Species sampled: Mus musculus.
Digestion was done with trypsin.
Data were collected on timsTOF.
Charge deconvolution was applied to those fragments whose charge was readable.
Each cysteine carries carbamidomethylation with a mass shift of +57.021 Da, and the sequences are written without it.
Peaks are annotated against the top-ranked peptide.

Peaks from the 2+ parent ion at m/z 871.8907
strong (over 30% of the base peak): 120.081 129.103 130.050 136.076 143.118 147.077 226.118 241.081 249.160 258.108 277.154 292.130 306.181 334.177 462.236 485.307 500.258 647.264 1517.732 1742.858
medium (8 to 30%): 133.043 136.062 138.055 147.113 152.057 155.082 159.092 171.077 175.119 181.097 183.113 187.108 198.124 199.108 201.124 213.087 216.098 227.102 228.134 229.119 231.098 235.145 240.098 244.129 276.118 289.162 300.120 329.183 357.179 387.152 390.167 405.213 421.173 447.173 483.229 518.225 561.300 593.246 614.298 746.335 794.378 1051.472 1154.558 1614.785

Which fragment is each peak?
147.077	y1 +Q
276.118	y2 +E
593.246	y5 +STE
277.154	b2 +LY
405.213	b3 +Q
794.378	b6 +PEY
1051.472	b8 +QE
130.050	y1-NH3
258.108	y2-H2O
387.152	y3-H2O
249.160	a2
357.179	QEV internal
390.167	PEY internal
421.173	EYQ internal
447.173	STEE internal
518.225	YQPE internal
647.264	PEYQE internal
746.335	PEYQEV internal
136.076	immonium Y

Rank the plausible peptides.
LYQPEYQEVSTEEQ
Assignment confidence: 99%
Close rivals: -

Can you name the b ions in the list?
b2, b3, b6 and b8.

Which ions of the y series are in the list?
y1, y2 and y5.

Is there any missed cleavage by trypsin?
There are none.